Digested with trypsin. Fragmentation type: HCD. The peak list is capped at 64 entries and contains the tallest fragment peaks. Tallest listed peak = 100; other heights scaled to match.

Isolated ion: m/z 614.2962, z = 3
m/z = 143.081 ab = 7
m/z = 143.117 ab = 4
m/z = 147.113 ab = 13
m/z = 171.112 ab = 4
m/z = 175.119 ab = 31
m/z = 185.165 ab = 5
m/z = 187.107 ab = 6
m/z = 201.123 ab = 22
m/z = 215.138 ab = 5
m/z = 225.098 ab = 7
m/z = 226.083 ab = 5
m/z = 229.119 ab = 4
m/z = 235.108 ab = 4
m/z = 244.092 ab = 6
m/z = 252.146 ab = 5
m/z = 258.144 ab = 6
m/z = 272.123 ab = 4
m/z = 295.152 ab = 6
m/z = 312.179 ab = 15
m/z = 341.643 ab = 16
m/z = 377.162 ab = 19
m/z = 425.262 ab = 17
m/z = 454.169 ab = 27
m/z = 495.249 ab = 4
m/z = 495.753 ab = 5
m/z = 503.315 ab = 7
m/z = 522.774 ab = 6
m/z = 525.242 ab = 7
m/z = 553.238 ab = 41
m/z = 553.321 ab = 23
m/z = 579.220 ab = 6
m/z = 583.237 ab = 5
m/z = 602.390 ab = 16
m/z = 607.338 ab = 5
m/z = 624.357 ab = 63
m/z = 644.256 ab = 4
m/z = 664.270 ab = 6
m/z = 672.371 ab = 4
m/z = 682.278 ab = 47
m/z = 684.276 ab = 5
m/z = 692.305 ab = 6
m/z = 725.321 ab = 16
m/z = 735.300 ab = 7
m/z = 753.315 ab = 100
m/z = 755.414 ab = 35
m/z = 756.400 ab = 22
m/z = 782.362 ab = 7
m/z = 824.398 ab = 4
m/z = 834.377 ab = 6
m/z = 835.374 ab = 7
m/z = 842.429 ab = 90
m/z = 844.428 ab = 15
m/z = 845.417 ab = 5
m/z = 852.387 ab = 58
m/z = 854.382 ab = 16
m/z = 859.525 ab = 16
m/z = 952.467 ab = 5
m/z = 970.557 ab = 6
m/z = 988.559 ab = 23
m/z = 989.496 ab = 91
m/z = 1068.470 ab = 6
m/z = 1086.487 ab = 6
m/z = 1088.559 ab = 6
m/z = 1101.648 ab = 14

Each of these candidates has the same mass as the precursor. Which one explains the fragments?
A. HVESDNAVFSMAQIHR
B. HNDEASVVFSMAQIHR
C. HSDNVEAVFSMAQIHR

Chosen: C (HSDNVEAVFSMAQIHR). b and y ions that find a matching peak: 15 for A, 13 for B and 18 for C.

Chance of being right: 99%
Peaks accounted for: 175.12 [y1]; 312.18 [y2]; 425.26 [y3]; 553.32 [y4]; 624.36 [y5]; 842.43 [y7]; 989.50 [y8]; 495.25 [y8²⁺]; 1088.56 [y9]; 225.10 [b2]; 454.17 [b4]; 553.24 [b5]; 682.28 [b6]; 341.64 [b6²⁺]; 753.32 [b7]; 377.16 [b7²⁺]; 852.39 [b8]; 1086.49 [b10]; 295.15 [y2-NH3]; 607.34 [y5-NH3]; 664.27 [b6-H2O]; 735.30 [b7-H2O]; 834.38 [b8-H2O]; 1068.47 [b10-H2O]; 525.24 [a5]; 725.32 [a7]; 143.12 [internal AV-CO]; 171.11 [internal AV]; 201.12 [internal VE-CO]; 229.12 [internal VE]; 235.11 [internal FS]; 495.75 [y8²⁺ iso1]